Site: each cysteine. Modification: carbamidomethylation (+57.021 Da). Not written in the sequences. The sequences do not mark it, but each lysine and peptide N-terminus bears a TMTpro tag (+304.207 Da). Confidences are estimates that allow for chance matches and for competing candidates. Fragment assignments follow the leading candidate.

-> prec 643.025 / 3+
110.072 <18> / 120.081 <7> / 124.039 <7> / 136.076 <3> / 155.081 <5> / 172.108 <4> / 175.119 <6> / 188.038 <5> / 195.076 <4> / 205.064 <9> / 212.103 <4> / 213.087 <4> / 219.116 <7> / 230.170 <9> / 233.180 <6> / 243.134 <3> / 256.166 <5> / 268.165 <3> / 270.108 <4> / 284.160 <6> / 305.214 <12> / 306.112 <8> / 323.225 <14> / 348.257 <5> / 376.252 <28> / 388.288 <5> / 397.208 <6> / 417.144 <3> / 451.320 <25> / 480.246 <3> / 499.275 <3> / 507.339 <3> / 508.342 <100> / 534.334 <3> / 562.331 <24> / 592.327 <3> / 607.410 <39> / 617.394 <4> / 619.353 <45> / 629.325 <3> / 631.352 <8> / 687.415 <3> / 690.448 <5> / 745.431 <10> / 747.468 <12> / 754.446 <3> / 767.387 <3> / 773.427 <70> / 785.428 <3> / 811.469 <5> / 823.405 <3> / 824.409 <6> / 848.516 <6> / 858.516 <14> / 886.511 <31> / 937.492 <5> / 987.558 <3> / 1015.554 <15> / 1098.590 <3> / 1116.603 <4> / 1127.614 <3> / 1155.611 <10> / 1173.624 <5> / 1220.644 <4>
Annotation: 451.320 y1, 508.342 y2, 607.410 y3, 754.446 y4, 811.469 y5, 376.252 b1, 562.331 b2, 619.353 b3, 773.427 b5, 886.511 b6, 1015.554 b7, 1116.603 b8, 1173.624 b9, 690.448 y4-CH4SO, 747.468 y5-CH4SO, 848.516 y6-CH4SO, 1098.590 b8-H2O, 1155.611 b9-H2O, 348.257 a1, 534.334 a2, 745.431 a5, 858.516 a6, 987.558 a7, 155.081 int(GP), 205.064 int(GM[+15.9949]), 212.103 int(GPG), 243.134 int(LE), 268.165 int(PGL), 306.112 int(TGM[+15.9949]), 397.208 int(PGLE), 305.214 intact tag
Likeliest peptide: AWGPGLETGM[+15.9949]VGK
Match probability: 0.99
Mods: oxidation on M10
Bonds covered: 11 of 12
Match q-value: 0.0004
From protein: Filamin-C (FLNC, A0A9F5IMK9)
Location: 579-591
Species: Python bivittatus
Residues the ladder does not order: P4-G5

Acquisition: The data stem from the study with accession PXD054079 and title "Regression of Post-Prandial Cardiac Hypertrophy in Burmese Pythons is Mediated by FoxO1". The sample comes from Python bivittatus. The sample: material: heart ventricle tissue; mixed: pooled feeding timepoints (TMT multiplex). Protease for the digest: trypsin. Which instrument? Q Exactive HF-X. These are deconvoluted peaks, so an ion of higher charge, the precursor included, can appear at its 1+ m/z.